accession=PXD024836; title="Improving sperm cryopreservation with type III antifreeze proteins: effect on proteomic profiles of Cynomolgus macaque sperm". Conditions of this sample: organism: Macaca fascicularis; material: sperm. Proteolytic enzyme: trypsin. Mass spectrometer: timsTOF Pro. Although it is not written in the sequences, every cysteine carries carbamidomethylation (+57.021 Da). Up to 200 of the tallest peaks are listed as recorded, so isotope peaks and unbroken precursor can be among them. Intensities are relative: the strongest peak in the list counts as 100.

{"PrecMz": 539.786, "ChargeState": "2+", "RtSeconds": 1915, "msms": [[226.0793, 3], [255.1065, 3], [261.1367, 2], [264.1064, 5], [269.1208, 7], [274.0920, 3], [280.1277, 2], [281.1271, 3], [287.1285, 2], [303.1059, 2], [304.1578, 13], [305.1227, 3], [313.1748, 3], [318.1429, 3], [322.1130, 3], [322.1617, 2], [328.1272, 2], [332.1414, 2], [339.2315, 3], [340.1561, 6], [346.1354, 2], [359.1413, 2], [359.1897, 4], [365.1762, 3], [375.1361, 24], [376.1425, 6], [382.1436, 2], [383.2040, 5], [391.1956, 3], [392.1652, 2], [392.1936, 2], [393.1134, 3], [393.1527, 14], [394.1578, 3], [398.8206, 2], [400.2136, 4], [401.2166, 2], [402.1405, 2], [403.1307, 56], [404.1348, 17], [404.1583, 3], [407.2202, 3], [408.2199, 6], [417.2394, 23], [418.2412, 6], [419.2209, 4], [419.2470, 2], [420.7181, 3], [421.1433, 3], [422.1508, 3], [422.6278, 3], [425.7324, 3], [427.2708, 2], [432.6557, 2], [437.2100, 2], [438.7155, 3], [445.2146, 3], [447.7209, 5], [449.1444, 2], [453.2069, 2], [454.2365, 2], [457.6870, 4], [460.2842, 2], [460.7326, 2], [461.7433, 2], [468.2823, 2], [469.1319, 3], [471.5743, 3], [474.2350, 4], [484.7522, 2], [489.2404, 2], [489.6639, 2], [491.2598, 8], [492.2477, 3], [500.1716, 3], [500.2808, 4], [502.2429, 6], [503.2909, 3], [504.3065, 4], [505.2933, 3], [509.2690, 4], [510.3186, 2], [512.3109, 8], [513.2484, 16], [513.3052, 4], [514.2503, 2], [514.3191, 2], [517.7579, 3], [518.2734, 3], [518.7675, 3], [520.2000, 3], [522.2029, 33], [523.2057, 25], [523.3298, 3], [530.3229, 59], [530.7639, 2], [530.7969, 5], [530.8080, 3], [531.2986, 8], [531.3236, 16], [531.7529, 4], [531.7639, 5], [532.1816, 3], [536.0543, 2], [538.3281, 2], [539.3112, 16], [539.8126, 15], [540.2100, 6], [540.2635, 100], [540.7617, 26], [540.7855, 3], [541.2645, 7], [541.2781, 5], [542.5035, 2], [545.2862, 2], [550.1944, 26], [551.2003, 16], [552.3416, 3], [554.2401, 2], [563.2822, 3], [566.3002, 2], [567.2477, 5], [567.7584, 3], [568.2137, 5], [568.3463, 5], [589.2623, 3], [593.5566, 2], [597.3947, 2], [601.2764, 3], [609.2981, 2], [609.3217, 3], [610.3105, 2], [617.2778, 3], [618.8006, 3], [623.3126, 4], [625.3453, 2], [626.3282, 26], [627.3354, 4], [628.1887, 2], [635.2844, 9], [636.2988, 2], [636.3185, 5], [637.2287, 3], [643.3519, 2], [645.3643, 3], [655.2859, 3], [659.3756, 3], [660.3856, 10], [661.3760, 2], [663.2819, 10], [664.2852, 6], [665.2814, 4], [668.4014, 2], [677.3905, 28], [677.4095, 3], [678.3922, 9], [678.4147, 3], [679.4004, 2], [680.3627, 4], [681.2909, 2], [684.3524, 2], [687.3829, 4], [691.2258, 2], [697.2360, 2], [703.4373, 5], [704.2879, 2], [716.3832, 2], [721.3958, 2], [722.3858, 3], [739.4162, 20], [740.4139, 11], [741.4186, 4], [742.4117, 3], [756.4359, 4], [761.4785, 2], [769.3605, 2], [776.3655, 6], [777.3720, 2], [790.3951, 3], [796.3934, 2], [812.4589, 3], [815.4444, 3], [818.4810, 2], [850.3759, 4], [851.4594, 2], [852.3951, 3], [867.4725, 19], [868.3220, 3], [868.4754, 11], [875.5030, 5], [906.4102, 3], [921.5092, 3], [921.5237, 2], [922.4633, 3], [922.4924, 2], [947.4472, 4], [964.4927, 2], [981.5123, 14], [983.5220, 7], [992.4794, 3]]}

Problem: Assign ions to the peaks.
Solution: 513.2484 y4 | 626.3282 y5 | 739.4162 y6 | 867.4725 y7 | 981.5123 y8 | 491.2598 y8^2 | 340.1561 b3 | 609.2981 y5-17 | 721.3958 y6-18 | 722.3858 y6-17 | 425.7324 y7-17^2 | 964.4927 y8-17 | 514.2503 y4 isotope | 627.3354 y5 isotope | 740.4139 y6 isotope | 741.4186 y6 2nd isotope | 868.4754 y7 isotope

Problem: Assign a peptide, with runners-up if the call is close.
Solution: PNQLLSNHR - 99%

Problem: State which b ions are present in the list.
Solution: b3.

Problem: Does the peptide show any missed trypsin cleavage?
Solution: Missed sites: 0.

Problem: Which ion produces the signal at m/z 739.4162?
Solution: m/z 739.4162 is y6: the last 6 residues (LLSNHR), charge 1+.

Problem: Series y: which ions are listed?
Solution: y4, y5, y6, y7 and y8.